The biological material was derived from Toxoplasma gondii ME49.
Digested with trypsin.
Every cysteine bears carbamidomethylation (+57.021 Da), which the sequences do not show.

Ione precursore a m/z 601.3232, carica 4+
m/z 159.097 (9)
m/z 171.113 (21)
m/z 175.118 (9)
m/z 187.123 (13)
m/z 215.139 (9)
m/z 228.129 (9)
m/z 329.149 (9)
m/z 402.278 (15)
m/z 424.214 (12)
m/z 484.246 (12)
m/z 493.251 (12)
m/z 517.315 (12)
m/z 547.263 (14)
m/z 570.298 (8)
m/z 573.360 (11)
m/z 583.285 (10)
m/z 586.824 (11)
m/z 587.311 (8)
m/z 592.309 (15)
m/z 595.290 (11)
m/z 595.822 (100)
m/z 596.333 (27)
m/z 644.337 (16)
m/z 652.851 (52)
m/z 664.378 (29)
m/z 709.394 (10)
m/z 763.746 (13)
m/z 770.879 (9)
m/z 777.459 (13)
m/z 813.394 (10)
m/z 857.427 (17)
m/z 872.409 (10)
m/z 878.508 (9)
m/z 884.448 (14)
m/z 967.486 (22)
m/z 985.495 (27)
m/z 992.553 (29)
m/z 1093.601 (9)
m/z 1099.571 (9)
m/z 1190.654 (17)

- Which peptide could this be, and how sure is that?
  IGEAAKNEATINPTNTLFDVKR
Assignment confidence: almost certain, 99%

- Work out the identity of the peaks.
  652.851 → y(11)++
664.378 → y(5)
992.553 → y(8)
985.495 → b(10)
967.486 → b(10)-H2O
171.113 → b(2)
1190.654 → y(10)
644.337 → y(11)-NH3++
402.278 → y(3)
884.448 → b(9)
777.459 → y(6)
493.251 → b(10)++
484.246 → b(10)-H2O++
586.824 → y(10)-H2O++
709.394 → y(12)++
175.118 → y(1)
1093.601 → y(9)
878.508 → y(7)
215.139 → internal TI
587.311 → y(10)-NH3++

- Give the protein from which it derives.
  Chaperonin protein BiP (TGME49_311720, A0A125YJG5), residues 86 to 107.

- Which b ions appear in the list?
  b2, b9 and b10.

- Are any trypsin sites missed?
  2, C-terminal to K6 and K21.